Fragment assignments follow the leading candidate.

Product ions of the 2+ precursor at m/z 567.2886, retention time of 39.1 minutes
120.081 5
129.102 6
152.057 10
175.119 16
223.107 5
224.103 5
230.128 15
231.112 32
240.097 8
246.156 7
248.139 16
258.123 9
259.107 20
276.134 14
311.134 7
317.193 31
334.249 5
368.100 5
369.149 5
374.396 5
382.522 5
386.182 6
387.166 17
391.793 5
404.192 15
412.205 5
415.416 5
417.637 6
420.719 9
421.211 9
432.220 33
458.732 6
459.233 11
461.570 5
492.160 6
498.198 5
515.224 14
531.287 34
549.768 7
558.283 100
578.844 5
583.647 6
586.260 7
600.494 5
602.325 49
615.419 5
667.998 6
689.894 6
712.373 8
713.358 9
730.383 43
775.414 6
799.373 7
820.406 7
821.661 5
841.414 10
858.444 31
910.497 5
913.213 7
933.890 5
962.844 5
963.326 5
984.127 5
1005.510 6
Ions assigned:
- y1+ +R, 175.12
- y2+ +A, 246.16
- y3+ +A, 317.19
- y4+ +D, 432.22
- y5+ +V, 531.29
- y6+ +A, 602.33
- y7+ +Q, 730.38
- y8+ +Q, 858.44
- y9+ +F, 1005.51
- b2+ +QF, 276.13
- b3+ +Q, 404.19
- y7-H2O+, 712.37
- y7-NH3+, 713.36
- y8-NH3+, 841.41
- y8-H2O++, 420.72
- y8-NH3++, 421.21
- b2-H2O+, 258.12
- b2-NH3+, 259.11
- b3-H2O+, 386.18
- b3-NH3+, 387.17
- b4-NH3+, 515.22
- b5-NH3+, 586.26
- b7-H2O+, 799.37
- a2+, 248.14
- parent-H2O++, 558.28
- immonium F, 120.08
Putative IDs: {"QFQQAVDAAR": "99%"}
Modified residues: none; Formula: C48H76N16O16; Calculated monoisotopic mass: 1132.5625 Da; Precursor error: +0.1 ppm; Share of listed intensity explained: 67%; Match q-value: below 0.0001; Source protein: Clathrin heavy chain (CHLRE_02g101400v5, A0A2K3E2B8); Protein positions: 1247-1256; Species: Chlamydomonas reinhardtii; Precursor neutral mass: 1132.563 Da

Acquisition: In terms of species, the sample is from Chlamydomonas reinhardtii. Conditions of this sample: material: soluble secretome of mating gametes; extract: SDS-PAGE gel slice, tryptic digest. Proteins were cut into peptides with trypsin. Instrument used: Orbitrap Fusion.